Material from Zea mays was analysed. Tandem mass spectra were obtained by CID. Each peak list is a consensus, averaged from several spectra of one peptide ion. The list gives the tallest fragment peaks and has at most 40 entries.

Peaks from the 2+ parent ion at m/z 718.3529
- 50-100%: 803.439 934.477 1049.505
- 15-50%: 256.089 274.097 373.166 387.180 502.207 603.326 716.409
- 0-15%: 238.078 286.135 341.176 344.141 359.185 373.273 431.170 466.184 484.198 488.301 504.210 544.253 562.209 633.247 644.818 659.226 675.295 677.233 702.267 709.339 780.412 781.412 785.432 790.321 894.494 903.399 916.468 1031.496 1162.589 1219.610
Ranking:
1) [Acetyl]-SSGLDMSLDDLIK (high, 99%)
Modified residues: acetylation on the N-terminus | Molecular formula: C60H102N14O24S | Intensity explained: 86% | Bonds covered: 9 of 12 | Order not shown by the fragments: S1-S2, L11-K13
Fragment annotation: 1049.51 y9 | 803.44 y7 | 934.48 y8 | 716.41 y6 | 274.10 b3 | 603.33 y5 | 373.17 int. SGLD | 502.21 b5 | 256.09 b3-H2O | 387.18 b4 | 484.20 b5-H2O | 488.30 y4 | 1162.59 y10 | 1031.50 y9-H2O | 633.25 b6 | 359.19 a4 | 286.14 int. GLD | 709.34 precursor-H2O^2 | 431.17 int. SLDD | 1219.61 y11 | 644.82 y12-H2O^2 | 702.27 b7-H2O | 344.14 int. LDD | 916.47 y8-H2O | 373.27 y3 | 785.43 y7-H2O